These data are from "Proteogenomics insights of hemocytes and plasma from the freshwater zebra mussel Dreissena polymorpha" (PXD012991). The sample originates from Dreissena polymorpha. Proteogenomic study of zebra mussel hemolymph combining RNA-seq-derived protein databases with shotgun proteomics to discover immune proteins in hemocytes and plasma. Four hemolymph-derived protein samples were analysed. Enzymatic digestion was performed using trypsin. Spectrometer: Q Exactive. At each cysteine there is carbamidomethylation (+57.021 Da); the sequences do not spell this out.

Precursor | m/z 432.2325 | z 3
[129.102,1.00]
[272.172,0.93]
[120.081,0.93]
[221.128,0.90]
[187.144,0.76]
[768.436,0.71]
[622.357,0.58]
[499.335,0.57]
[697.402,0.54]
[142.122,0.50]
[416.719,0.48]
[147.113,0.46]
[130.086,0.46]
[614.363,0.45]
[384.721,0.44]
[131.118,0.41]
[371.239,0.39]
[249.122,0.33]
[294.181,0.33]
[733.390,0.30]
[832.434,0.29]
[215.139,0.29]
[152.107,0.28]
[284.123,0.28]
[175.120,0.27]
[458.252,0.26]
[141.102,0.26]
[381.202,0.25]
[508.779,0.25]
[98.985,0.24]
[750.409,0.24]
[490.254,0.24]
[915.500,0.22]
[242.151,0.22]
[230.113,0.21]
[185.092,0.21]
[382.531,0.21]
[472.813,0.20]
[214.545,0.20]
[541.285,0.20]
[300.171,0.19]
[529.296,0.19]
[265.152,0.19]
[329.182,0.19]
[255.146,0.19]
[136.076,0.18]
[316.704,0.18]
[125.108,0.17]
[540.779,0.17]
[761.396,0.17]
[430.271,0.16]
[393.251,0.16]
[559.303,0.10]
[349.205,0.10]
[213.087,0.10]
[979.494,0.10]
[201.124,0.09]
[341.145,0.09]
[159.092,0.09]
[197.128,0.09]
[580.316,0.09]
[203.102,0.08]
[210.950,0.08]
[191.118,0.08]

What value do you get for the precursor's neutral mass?
Multiplying (m/z − 1.00728) by 3 gives a neutral mass of 1293.676 Da.

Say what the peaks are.
y1 at 175.120 | y2 at 272.172 | y3 at 371.239 | y4 at 499.335 | y5 at 614.363 | y6 at 761.396 | y6++ at 381.202 | y7 at 832.434 | y7++ at 416.719 | y8 at 979.494 | y8++ at 490.254 | y9++ at 540.779 | b2 at 215.139 | y2-NH3 at 255.146 | y6-CH4SO at 697.402 | y6-CH4SO++ at 349.205 | y7-CH4SO at 768.436 | y7-CH4SO++ at 384.721 | y8-CH4SO at 915.500 | y8-CH4SO++ at 458.252 | y9-CH4SO++ at 508.779 | b2-H2O at 197.128 | a2 at 187.144 | immonium F at 120.081 | y9++ isotope at 541.285

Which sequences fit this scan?
#1 LTTFAM[Oxidation]DKVPR (almost certain)

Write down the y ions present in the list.
y1, y2, y3, y4, y5, y6, y7, y8 and y9.

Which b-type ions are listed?
b2.